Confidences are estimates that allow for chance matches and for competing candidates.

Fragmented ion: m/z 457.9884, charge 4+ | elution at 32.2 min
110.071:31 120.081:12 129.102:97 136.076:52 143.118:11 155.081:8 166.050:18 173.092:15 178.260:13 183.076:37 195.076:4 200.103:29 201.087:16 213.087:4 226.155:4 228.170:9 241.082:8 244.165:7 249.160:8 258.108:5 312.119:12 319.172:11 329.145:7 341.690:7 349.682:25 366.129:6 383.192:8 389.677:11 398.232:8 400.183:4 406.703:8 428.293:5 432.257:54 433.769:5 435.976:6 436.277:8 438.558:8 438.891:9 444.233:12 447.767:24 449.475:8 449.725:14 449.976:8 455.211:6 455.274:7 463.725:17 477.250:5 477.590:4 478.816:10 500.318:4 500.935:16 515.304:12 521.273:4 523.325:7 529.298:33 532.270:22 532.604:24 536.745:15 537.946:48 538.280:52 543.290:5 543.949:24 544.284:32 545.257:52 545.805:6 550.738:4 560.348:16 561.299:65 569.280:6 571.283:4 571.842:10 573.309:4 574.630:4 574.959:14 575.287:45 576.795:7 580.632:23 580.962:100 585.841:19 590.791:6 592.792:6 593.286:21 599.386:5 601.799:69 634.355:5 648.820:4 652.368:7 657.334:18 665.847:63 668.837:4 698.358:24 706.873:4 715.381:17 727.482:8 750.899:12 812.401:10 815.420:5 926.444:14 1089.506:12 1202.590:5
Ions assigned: 110.071 immonium H, 136.076 immonium Y, 173.092 int(EA-CO), 183.076 b2-NH3, 200.103 b2, 201.087 int(EA), 228.170 int(VK), 258.108 int(QE), 312.119 b3-NH3, 319.172 y3, 329.145 b3, 349.682 y6++, 400.183 b4, 406.703 y7++, 432.257 y4, 444.233 y11+++, 455.211 y8-NH3++, 463.725 y8++, 500.935 y13+++, 536.745 y9-NH3++, 543.290 y5-H2O, 543.949 y14+++, 544.284 y14+++ isotope, 545.257 y9++, 561.299 y5, 592.792 y10-H2O++, 593.286 y10-NH3++, 601.799 y10++, 657.334 y11-NH3++, 665.847 y11++, 698.358 y6, 706.873 y12-NH3++, 715.381 y12++, 750.899 y13++, 812.401 y7, 815.420 y14++, 926.444 y8, 1089.506 y9, 1202.590 y10
Sequence: AQEAVKLYNNHEIRSG (very strong)
PTMs: none
Elemental formula: C78H125N25O26
Mass error: +0.9 ppm
Intensity explained: 49%
Backbone bonds with an ion: 12 of 15
From protein: Heterogeneous nuclear ribonucleoprotein Q (SYNCRIP, O60506)
Neutral mass: 1827.924 Da
Order not shown by the fragments: A1-Q2, R14-G16

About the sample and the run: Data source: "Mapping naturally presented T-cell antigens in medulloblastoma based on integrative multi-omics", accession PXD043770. Species of origin: Homo sapiens. Recorded for this sample: material: brain tumor tissue; clinical group: medulloblastoma; extract: HLA class II immunoprecipitation (Tü39 and L243). No digest: the peptides were measured without adding a protease. Mass spectrometer Orbitrap Fusion Lumos, fragmentation HCD.